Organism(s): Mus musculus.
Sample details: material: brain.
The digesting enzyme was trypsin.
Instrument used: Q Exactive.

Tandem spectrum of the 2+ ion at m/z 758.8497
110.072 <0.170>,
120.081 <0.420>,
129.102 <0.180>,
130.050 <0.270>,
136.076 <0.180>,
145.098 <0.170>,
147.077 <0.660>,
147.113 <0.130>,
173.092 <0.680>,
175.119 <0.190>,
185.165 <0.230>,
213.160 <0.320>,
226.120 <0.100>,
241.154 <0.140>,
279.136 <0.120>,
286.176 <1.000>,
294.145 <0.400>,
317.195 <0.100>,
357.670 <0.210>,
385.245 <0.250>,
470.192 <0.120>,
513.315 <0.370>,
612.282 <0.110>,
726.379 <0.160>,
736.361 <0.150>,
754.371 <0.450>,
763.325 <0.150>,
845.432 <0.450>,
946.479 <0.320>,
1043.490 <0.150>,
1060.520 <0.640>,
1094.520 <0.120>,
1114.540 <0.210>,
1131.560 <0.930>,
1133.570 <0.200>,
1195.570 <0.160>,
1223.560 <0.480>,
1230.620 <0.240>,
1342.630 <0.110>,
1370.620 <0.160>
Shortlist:
1) EEERPLPENEFQ - moderate, 75%
Peak identities: 147.077 y1 | 294.145 y2 | 763.325 y6 | 754.371 b6 | 1094.520 b9 | 1223.560 b10 | 612.282 b10 2+ | 1370.620 b11 | 130.050 y1-NH3 | 736.361 b6-H2O | 726.379 a6 | 1342.630 a11 | 470.192 int PENE | 120.081 Imm-F